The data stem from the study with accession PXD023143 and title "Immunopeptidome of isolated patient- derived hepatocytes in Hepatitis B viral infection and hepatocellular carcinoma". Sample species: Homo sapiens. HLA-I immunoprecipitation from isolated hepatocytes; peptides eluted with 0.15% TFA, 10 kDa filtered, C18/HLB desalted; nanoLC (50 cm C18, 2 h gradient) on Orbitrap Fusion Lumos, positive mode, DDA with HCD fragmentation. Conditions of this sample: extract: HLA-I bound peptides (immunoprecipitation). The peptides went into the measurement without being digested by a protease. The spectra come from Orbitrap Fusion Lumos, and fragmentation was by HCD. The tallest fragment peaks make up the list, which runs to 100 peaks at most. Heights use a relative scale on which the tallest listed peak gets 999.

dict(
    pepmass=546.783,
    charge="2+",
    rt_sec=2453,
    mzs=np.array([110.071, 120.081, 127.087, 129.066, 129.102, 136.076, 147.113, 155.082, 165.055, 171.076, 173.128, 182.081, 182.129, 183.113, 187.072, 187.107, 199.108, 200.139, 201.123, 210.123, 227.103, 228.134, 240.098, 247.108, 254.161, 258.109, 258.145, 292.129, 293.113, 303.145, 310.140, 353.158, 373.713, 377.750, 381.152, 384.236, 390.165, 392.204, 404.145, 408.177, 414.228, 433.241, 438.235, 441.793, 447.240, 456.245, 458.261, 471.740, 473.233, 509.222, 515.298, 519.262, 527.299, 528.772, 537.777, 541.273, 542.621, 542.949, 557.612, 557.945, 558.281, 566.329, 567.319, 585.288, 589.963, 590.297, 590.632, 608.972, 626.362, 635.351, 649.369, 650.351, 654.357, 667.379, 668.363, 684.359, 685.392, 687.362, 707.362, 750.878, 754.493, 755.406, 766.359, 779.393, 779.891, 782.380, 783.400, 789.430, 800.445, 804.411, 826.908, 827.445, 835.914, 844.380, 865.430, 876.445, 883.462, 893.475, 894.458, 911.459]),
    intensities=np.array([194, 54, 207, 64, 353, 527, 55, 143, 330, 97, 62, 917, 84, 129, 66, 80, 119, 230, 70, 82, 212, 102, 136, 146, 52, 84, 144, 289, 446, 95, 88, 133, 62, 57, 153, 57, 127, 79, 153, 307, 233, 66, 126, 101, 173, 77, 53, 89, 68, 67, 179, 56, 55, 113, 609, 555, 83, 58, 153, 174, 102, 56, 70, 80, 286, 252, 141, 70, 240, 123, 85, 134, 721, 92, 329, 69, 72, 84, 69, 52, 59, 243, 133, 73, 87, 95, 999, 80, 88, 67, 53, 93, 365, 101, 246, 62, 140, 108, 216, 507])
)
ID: QVVKETPEY (almost certain)
Elemental formula: C49H77N11O17 | Theoretical neutral mass: 1091.5499 Da | Protein: E3 ubiquitin-protein ligase BRE1A (RNF20, Q5VTR2) | Neutral mass: 1091.551 Da
Matched peaks: Imm-Y (136.076), y1 (182.081), a2 (200.139), b2-H2O (210.123), b2 (228.134), y2-H2O (293.113), y3-H2O (390.165), y3 (408.177), b8-H2O(2+) (447.240), b8(2+) (456.245), VKET internal (458.261), y4 (509.222), prec-H2O(2+) (537.777), b5-H2O (566.329), b5-NH3 (567.319), b6-H2O (667.379), b6-NH3 (668.363), b6 (685.392), y6 (766.359), y7 (865.430), b8-H2O (893.475), b8-NH3 (894.458)